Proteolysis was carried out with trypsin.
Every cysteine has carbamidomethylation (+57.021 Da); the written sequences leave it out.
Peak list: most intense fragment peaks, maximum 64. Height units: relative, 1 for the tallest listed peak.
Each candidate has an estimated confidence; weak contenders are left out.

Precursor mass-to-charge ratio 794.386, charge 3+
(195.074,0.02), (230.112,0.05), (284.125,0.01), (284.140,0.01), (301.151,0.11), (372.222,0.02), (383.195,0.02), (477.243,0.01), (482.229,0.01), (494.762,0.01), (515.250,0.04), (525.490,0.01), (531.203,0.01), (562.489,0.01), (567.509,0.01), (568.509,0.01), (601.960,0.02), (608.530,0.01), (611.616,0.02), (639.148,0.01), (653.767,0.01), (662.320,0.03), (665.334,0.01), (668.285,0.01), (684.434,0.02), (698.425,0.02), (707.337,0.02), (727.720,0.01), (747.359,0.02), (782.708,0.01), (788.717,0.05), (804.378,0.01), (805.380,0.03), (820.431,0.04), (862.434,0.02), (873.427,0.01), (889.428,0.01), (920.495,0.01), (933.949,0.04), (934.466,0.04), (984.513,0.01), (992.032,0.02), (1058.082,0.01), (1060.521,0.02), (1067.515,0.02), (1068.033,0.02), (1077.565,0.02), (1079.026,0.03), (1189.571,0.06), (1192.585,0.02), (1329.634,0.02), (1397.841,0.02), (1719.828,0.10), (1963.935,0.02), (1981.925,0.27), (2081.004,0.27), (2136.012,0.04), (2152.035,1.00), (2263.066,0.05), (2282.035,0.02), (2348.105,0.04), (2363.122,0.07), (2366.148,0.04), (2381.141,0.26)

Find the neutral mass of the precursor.
The m/z less the proton mass (1.00728), all multiplied by 3, is 2380.136 Da.

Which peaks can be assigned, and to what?
ion	m/z
y4	477.243
y6 +ET	707.337
y7 +L	820.431
y11	1192.585
y12 +H	1329.634
y12 2+	665.334
y15 +INY	1719.828
y16 2+ +F	933.949
y17 +D	1981.925
y18 +V	2081.004
y19 +A	2152.035
b2 +TQ	230.112
b3 +A	301.151
b5 +VD	515.250
b6 +F	662.320
b8 +IN	889.428
b10 +YH	1189.571
y17-H2O	1963.935
y19-H2O 2+	1067.515
y20-NH3	2263.066
b3-NH3	284.125
b4-NH3	383.195
precursor-NH3 3+	788.717
precursor	2381.141

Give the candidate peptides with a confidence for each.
{"TQAVDFINYHASDVLETSGWK": "confident"}

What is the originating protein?
Speckle-type POZ protein (SPOP, O43791), residues 319 to 339.